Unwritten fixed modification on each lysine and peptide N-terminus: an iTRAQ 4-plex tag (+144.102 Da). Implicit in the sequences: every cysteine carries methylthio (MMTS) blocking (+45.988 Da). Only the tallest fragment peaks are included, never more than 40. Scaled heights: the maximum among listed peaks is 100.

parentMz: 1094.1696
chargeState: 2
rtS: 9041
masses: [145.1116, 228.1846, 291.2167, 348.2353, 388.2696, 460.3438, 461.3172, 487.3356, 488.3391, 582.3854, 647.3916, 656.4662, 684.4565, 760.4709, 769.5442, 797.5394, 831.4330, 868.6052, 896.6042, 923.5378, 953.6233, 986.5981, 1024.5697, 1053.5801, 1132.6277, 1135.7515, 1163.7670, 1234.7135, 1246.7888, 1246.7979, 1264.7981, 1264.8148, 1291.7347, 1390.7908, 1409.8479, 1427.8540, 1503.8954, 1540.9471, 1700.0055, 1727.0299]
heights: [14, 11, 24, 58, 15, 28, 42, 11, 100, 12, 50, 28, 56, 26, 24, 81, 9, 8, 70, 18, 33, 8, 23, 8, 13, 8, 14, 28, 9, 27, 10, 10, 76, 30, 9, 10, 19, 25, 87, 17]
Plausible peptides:
  AKPVLVGPITYLWLGK (0.99)
Chemical formula: C99[13C]9H175N22[15N]3O22; Calculated mass: 2186.3557 Da; Precursor mass error: -14.2 ppm; Matched intensity: 90%; Species: Acidithiobacillus ferrooxidans; Residues the ladder does not order: P3-V4, P8-I9
What each peak is:
291.2167  y1
348.2353  y2
461.3172  y3
647.3916  y4
760.4709  y5
923.5378  y6
1024.5697  y7
1234.7135  y9
1291.7347  y10
1390.7908  y11
1503.8954  y12
1700.0055  y14
986.5981  y15^2
488.3391  b2
684.4565  b4
797.5394  b5
896.6042  b6
953.6233  b7
1163.7670  b9
582.3854  b9^2
1264.8148  b10
1427.8540  b11
1540.9471  b12
1727.0299  b13
1246.7979  b10-18
1409.8479  b11-18
460.3438  a2
656.4662  a4
769.5442  a5

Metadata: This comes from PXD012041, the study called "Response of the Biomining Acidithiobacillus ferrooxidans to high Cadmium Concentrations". In terms of species, the sample is from Acidithiobacillus ferrooxidans ATCC 53993. Cells washed, sonicated; proteins precipitated, reduced (TCEP), alkylated (MMTS), trypsin-digested, iTRAQ 4-plex labelled (114 control, 115 adapted 100 mM CdSO4, 116 75 mM CdSO4 shock), pooled; nanoLC C18 250 min gradient, TripleTOF 5600 IDA. Experimental condition: strain: ATCC 53993; material: cells; itraq mix: control (114), adapted to 100 mM CdSO4 (115), 60 min shock in 75 mM CdSO4 (116). The digestion used trypsin. The instrument in this experiment was TripleTOF 5600.